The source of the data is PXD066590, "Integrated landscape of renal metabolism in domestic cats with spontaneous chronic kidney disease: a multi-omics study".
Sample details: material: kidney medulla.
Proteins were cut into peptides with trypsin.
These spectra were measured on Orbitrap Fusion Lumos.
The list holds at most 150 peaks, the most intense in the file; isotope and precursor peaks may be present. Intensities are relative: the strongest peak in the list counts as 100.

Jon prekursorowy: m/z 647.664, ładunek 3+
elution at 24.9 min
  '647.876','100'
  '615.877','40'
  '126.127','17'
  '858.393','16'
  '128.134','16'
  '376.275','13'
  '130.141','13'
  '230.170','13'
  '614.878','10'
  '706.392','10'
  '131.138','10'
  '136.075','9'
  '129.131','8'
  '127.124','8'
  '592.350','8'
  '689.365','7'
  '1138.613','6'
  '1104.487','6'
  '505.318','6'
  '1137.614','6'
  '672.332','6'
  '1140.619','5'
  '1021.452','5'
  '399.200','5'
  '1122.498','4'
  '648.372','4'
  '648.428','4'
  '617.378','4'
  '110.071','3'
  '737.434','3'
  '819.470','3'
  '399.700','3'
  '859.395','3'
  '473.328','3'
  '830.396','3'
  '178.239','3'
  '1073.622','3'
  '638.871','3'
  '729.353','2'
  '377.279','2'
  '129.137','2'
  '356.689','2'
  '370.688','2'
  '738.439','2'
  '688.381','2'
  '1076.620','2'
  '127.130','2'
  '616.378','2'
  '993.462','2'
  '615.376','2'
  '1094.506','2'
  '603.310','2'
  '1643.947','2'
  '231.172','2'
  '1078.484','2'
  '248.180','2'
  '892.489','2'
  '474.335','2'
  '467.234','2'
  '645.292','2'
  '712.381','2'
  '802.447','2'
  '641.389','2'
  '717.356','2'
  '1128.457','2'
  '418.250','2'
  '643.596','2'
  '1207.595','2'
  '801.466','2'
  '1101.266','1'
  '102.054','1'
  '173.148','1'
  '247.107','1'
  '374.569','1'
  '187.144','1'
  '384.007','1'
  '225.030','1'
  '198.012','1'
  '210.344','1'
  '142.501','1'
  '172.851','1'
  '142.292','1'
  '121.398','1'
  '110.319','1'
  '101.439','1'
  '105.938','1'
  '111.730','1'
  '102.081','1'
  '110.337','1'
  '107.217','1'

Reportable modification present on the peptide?
Yes: a TMT 6/10/11-plex tag on K15.

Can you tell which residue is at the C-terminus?
K, lysine.

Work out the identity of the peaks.
- reporter ion, 126.127
- b8+, 858.393
- reporter ion, 128.134
- y1+, 376.275
- reporter ion, 130.141
- intact tag, 230.170
- y4+, 706.392
- reporter ion, 131.138
- imm(Y), 136.075
- reporter ion, 129.131
- reporter ion, 127.124
- y3+, 592.350
- y4-NH3+, 689.365
- b10-H2O+, 1104.487
- y2+, 505.318
- b6+, 672.332
- b9+, 1021.452
- b10+, 1122.498
- y5+, 819.470
- b8+ M+1, 859.395
- a8+, 830.396
- b7+, 729.353
- y1+ M+1, 377.279
- reporter ion, 129.137
- y4-H2O+, 688.381
- reporter ion, 127.130
- a9+, 993.462
- a10+, 1094.506
- intact tag M+1, 231.172
- y5-NH3+, 802.447
- y5-H2O+, 801.466
- imm(E), 102.054

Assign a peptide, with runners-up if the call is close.
LRTEGDGEYTLNSEK[TMT6plex] (very strong, 99%)

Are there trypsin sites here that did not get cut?
1: after R2.

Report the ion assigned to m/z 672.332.
m/z 672.332 is identified as b6+, representing the first 6 residues (LRTEGD), charge 1+.